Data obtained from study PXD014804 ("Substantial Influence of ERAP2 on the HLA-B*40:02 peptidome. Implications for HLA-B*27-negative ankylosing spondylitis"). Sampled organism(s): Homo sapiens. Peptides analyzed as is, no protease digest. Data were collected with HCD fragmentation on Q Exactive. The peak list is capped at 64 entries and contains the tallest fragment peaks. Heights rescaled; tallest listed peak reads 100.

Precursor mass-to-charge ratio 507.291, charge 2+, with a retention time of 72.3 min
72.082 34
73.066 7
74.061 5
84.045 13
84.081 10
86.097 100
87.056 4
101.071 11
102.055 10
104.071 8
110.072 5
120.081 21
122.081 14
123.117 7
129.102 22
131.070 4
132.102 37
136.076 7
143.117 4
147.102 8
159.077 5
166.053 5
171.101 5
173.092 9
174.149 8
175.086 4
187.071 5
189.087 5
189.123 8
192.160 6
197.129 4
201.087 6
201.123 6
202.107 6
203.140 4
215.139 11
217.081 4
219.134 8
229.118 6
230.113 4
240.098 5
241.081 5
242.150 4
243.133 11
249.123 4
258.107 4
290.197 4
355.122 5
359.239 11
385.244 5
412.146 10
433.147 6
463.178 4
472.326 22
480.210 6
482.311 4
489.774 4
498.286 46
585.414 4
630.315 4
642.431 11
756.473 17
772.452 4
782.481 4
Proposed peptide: QENGLLRAL
Reliability: 99%
Modified residues: none
Monoisotopic mass: 1012.5665 Da
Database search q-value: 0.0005
Precursor neutral mass: 1012.567 Da
Order not fixed by the main ion series: Q1-E2
Ions assigned:
y1	132.102
y2	203.140
y3	359.239
y4	472.326
y5	585.414
y6	642.431
y7	756.473
b2	258.107
b2-H2O	240.098
b2-NH3	241.081
b3-NH3	355.122
b4-NH3	412.146
a1	101.071
a2	230.113
precursor-H2O^2	498.286
immonium E-H2O	84.045
immonium L/I	86.097
immonium N	87.056
immonium E	102.055